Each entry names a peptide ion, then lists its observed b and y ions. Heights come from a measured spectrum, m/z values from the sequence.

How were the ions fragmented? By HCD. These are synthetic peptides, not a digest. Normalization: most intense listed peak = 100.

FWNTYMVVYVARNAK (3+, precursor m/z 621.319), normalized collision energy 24
(147.113 2) y1
(218.150 1) y2
(334.155 22) b2
(411.235 1) y7²⁺
(448.198 2) b3
(460.769 1) y8²⁺
(488.294 1) y4
(510.303 1) y9²⁺
(549.246 1) b4
(559.331 2) y5
(575.824 6) y10²⁺
(657.355 10) y11²⁺
(707.879 18) y12²⁺
(764.901 100) y13²⁺
(821.463 5) y7
(857.940 19) y14²⁺
(920.531 3) y8
(1019.600 1) y9
(1041.486 1) b8
(1150.640 1) y10
(1313.703 1) y11

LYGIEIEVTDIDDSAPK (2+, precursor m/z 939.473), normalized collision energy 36
(147.113 16) y1
(244.166 85) y2
(277.155 56) b2
(315.203 15) y3
(334.176 100) b3
(402.235 35) y4
(517.262 21) y5
(576.303 10) b5
(632.289 16) y6
(745.373 23) y7
(860.400 12) y8
(961.447 27) y9
(1060.516 16) y10
(1189.558 17) y11
(1302.642 12) y12
(1431.685 10) y13

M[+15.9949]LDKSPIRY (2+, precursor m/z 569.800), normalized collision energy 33
(182.081 7) y1
(261.127 24) b2
(338.182 7) y2
(344.670 1) b6²⁺
(376.154 20) b3
(382.227 9) y6²⁺
(439.740 11) y7²⁺
(451.266 3) y3
(479.263 10) b8²⁺
(496.282 12) y8²⁺
(504.249 3) b4
(548.319 79) y4
(591.281 5) b5
(635.351 100) y5
(763.446 62) y6
(801.417 2) b7
(878.473 90) y7
(991.557 12) y8

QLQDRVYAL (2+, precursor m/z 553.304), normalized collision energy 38
(132.102 57) y1
(203.139 26) y2
(242.150 10) b2
(487.756 12) b8²⁺
(621.372 25) y5
(641.337 12) b5
(736.399 34) y6
(740.405 9) b6
(864.457 100) y7
(903.468 10) b7
(974.505 6) b8
(977.541 19) y8

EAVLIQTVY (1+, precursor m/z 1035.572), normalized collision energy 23
(182.081 3) y1
(201.087 2) b2
(281.150 3) y2
(300.155 21) b3
(382.197 5) y3
(413.239 75) b4
(510.256 72) y4
(526.324 100) b5
(623.340 22) y5
(654.382 66) b6
(736.424 6) y6
(755.430 96) b7
(835.492 3) y7
(854.498 92) b8

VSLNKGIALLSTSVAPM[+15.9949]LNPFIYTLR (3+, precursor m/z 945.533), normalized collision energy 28
(175.119 3) y1
(187.108 4) b2
(288.203 2) y2
(389.251 6) y3
(414.235 2) b4
(448.782 7) b9²⁺
(455.263 3) y7²⁺
(505.324 12) b10²⁺
(512.285 1) y8²⁺
(542.330 3) b5
(548.840 12) b11²⁺
(552.314 20) y4
(599.351 3) b6
(599.364 3) b12²⁺
(642.344 2) y10²⁺
(642.880 3) b13²⁺
(665.398 5) y5
(690.871 100) y11²⁺
(712.435 10) b7
(726.389 22) y12²⁺
(727.932 3) b15²⁺
(775.924 1) y13²⁺
(776.459 1) b16²⁺
(783.472 10) b8
(812.466 2) y6
(896.556 16) b9
(906.519 1) b18²⁺
(909.519 39) y7
(963.540 1) b19²⁺
(1009.640 14) b10
(1023.562 18) y8
(1096.672 4) b11
(1136.646 11) y9
(1197.720 2) b12
(1283.682 4) y10
(1284.752 5) b13
(1380.734 75) y11
(1383.821 5) b14
(1451.771 18) y12
(1454.858 18) b15
(1550.840 2) y13
(1637.872 1) y14

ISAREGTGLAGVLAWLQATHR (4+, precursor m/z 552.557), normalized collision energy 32
(175.119 28) y1
(201.123 33) b2
(207.116 7) y3²⁺
(306.664 8) y5²⁺
(312.178 13) y2
(363.206 7) y6²⁺
(386.701 10) b8²⁺
(413.226 25) y3
(443.243 11) b9²⁺
(456.246 31) y7²⁺
(484.263 44) y4
(491.764 58) y8²⁺
(507.272 16) b11²⁺
(548.307 100) y9²⁺
(556.807 31) b12²⁺
(557.304 23) b5
(597.841 10) y10²⁺
(612.321 83) y5
(614.326 15) b6
(626.352 52) y11²⁺
(661.870 58) y12²⁺
(669.701 18) y19³⁺
(698.712 70) y20³⁺
(718.412 11) y13²⁺
(725.405 66) y6
(772.395 91) b8
(885.479 29) b9
(911.485 63) y7
(982.522 48) y8
(1013.537 12) b11
(1095.606 19) y9
(1112.606 13) b12

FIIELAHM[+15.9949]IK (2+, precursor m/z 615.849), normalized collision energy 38
(147.113 14) y1
(260.197 5) y2
(261.160 100) b2
(364.710 8) y6²⁺
(374.244 8) b3
(407.232 39) y3
(429.231 3) y7²⁺
(485.773 5) y8²⁺
(503.286 8) b4
(544.291 41) y4
(615.328 32) y5
(728.412 32) y6
(857.455 33) y7
(970.539 34) y8

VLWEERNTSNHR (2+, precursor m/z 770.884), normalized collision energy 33
(175.119 100) y1
(213.160 8) b2
(312.178 11) y2
(399.239 6) b3
(426.221 6) y3
(442.726 37) y7²⁺
(507.247 58) y8²⁺
(513.253 10) y4
(614.300 14) y5
(664.808 12) y10²⁺
(683.829 15) b11²⁺
(728.343 21) y6
(813.425 8) b6
(927.468 6) b7
(1229.591 21) b10
(1366.650 52) b11

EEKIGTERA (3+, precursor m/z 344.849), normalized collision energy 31
(238.627 6) y4²⁺
(246.156 39) y2
(375.199 97) y3
(387.727 3) y7²⁺
(476.246 51) y4
(533.268 100) y5
(557.293 4) b5
(646.352 27) y6

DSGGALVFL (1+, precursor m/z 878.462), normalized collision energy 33
(132.102 1) y1
(203.066 3) b2
(260.088 1) b3
(279.170 19) y2
(317.109 14) b4
(378.239 1) y3
(388.146 100) b5
(491.323 1) y4
(501.230 78) b6
(600.299 14) b7
(747.367 1) b8

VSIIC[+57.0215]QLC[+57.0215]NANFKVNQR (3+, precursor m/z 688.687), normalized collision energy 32
(175.119 21) y1
(187.108 25) b2
(300.192 15) b3
(303.178 7) y2
(413.276 3) b4
(417.220 35) y3
(488.770 2) y8²⁺
(516.289 30) y4
(545.791 10) y9²⁺
(625.807 35) y10²⁺
(644.384 21) y5
(682.349 47) y11²⁺
(746.378 29) y12²⁺
(791.452 16) y6
(826.393 100) y13²⁺
(882.935 50) y14²⁺
(905.495 26) y7
(939.477 10) y15²⁺
(976.532 18) y8
(982.993 12) y16²⁺
(1090.575 26) y9
(1159.560 5) b10
(1250.606 31) y10
(1363.690 20) y11
(1491.749 7) y12

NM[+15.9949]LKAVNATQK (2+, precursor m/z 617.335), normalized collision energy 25
(147.113 25) y1
(262.086 100) b2
(275.171 14) y2
(375.170 42) b3
(376.219 12) y3
(429.729 3) b8²⁺
(447.256 6) y4
(480.253 10) b9²⁺
(486.795 10) y9²⁺
(503.265 12) b4
(544.282 9) b10²⁺
(560.313 30) y10²⁺
(561.299 31) y5
(574.302 12) b5
(660.367 28) y6
(673.370 17) b6
(731.405 89) y7
(787.413 7) b7
(858.450 12) b8
(859.500 57) y8
(959.498 16) b9
(972.584 46) y9
(1087.556 17) b10